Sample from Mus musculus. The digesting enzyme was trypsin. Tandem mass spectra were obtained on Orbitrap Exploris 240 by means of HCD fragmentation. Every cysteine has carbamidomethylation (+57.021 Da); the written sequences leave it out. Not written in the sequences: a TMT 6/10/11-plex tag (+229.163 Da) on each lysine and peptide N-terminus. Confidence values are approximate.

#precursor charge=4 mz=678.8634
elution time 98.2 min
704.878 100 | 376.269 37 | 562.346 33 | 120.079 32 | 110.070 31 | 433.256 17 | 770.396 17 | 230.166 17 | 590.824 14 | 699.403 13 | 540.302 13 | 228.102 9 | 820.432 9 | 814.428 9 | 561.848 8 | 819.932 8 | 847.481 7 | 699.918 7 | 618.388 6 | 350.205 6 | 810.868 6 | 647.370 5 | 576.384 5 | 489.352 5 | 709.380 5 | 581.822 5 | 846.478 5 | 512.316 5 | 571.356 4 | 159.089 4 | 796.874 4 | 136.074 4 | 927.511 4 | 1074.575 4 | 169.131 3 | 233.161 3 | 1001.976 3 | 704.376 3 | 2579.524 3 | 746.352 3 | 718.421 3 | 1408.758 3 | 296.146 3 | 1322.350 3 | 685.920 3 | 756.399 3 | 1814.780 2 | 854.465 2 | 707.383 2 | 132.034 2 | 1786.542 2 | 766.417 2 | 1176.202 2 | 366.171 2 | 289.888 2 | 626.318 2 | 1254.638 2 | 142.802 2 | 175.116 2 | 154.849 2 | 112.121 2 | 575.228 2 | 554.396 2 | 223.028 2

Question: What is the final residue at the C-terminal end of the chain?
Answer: Lysine, written K.

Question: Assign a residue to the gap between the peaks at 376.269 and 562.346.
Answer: The peaks are 186.077 apart, matching tryptophan (W) with residue mass 186.079.

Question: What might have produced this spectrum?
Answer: KYDVDTLDMVFLDHWK
ID confidence: 99%
Competing matches: n/a

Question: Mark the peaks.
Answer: 704.878 b8^2, 376.269 y1, 562.346 y2, 120.079 imm F, 110.070 imm H, 433.256 b3^2, 770.396 b9^2, 230.166 whole tag, 590.824 b6^2, 699.403 y3, 540.302 b5^2, 820.432 b10^2 M+1, 814.428 y4, 819.932 b10^2, 350.205 y3^2, 647.370 b7^2, 581.822 b6-18^2, 159.089 imm W, 136.074 imm Y, 927.511 y5, 1074.575 y6, 1408.758 b8, 366.171 LDH internal